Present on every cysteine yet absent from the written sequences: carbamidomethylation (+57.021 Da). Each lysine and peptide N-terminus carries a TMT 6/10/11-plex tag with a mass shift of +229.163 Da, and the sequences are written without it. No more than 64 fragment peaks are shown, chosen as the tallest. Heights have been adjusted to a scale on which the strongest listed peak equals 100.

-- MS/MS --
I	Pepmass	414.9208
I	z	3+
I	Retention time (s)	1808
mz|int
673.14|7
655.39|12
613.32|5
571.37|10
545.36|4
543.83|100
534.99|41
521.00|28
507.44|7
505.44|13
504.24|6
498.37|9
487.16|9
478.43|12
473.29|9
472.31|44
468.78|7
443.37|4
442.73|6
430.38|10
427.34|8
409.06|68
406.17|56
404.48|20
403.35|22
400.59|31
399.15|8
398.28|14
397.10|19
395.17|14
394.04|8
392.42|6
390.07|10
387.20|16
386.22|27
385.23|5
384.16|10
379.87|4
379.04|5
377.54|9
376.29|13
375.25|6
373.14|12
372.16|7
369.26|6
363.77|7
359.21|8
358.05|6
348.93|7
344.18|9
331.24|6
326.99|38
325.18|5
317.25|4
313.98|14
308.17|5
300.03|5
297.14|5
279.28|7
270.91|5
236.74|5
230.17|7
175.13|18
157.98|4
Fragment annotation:
175.13,y1 +R
386.22,y6++
442.73,y7++ +I
359.21,b1 +E
472.31,b2 +I
571.37,b3 +V
400.59,b5++ +NN
534.99,b7++ +IR
409.06,prec-H2O+++
473.29,b2 M+1
Ranking:
  EIVNNIRR (confidence 98%)
Molecular formula: C50[13C]4H96N17[15N]O15 | Precursor error: -0.1 ppm | Intensity explained: 29% | Protein's organism: Homo sapiens | Observed mass: 1241.741 Da

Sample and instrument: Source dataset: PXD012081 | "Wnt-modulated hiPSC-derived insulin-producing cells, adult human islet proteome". The sample was obtained from Homo sapiens. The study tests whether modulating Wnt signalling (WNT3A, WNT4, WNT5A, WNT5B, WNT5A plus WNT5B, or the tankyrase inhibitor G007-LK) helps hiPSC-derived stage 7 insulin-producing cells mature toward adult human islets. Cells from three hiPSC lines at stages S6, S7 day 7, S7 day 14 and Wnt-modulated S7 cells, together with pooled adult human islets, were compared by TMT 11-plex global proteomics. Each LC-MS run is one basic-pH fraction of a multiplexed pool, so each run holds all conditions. Sample details: run type: fraction series; material: hiPSC-derived pancreatic endocrine cells and adult pancreatic islets (mixed in TMT pool); extract: basic pH reversed-phase peptide fraction. Cleavage enzyme: trypsin. Peptides were fragmented with CID and the spectra were recorded on Orbitrap Fusion. Fragments were measured at unit resolution, so match them within 0.5 m/z.